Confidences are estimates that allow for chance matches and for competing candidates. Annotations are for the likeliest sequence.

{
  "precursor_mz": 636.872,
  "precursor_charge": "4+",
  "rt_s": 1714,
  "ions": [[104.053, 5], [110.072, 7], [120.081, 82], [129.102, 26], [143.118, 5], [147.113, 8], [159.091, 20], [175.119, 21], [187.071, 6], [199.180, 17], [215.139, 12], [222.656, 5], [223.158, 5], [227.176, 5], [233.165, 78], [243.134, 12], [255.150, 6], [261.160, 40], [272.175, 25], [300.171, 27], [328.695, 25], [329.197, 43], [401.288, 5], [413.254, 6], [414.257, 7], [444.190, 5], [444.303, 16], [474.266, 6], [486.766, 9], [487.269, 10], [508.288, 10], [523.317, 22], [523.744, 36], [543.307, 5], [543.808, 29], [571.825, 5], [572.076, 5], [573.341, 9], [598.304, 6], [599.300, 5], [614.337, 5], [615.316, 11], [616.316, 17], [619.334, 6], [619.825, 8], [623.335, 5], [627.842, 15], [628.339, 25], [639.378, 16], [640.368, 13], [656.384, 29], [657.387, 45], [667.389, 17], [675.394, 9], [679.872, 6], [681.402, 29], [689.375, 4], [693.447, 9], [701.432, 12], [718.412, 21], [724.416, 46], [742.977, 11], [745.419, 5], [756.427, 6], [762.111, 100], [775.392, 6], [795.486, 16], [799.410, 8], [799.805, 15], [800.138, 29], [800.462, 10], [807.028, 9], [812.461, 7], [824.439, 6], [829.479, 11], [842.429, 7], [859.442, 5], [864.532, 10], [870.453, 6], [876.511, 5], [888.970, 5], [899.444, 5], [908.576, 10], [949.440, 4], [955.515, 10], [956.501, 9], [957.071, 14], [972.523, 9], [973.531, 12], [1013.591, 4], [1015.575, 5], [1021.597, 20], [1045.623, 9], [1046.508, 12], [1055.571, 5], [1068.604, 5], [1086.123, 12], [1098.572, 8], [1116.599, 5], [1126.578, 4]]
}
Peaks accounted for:
y(1) +R: 175.119
y(3) +LL: 401.288
y(5) +HE: 667.389
y(6) +K: 795.486
y(7) +L: 908.576
y(8) +H: 1045.623
y(8)^2: 523.317
y(11)^2 +LVK: 693.447
y(12)^2 +V: 742.977
y(13)^2 +K: 807.028
y(14)^2 +D: 864.532
y(16)^2 +GQ: 957.071
y(17)^2 +E: 1021.597
y(17)^3: 681.402
y(18)^2 +E: 1086.123
y(18)^3: 724.416
y(19)^3 +I: 762.111
y(20)^3 +L: 799.805
b(2) +FL: 261.160
b(11)-18^2: 627.842
b(11)-17^2: 628.339
a(2): 233.165
int. EG: 187.071
int. LI-28: 199.180
int. IE-28: 215.139
int. LI: 227.176
int. IE: 243.134
int. LKHE: 508.288
imm(H): 110.072
imm(F): 120.081
y(20)^3 M+1: 800.138
Peptide: FLIEEGQDKVLVKHLKHELLR
Certainty: 0.99
PTMs: none | Chemical formula: C117H194N32O31 | Share of listed intensity explained: 49% | Cleavages seen: 15 of 20 | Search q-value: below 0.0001 | Residues whose order the peaks leave open: G6-Q7, L11-K13, H17-E18
Another precursor seems to contribute: WLISDPDLRR [z=2] - b(2) 300.171, b(3) 413.254, y(3) 444.303, b(5) 615.316, y(5) 656.384

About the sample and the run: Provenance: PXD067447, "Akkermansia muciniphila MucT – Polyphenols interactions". The sample originates from Akkermansia muciniphila ATCC BAA-835. Experimental condition: strain: MucT (ATCC BAA-835); material: cells; medium: basal medium; treatment: vehicle control; time: 21 h. Digestion enzyme: trypsin. MS/MS on Orbitrap Exploris 480, fragmentation by HCD.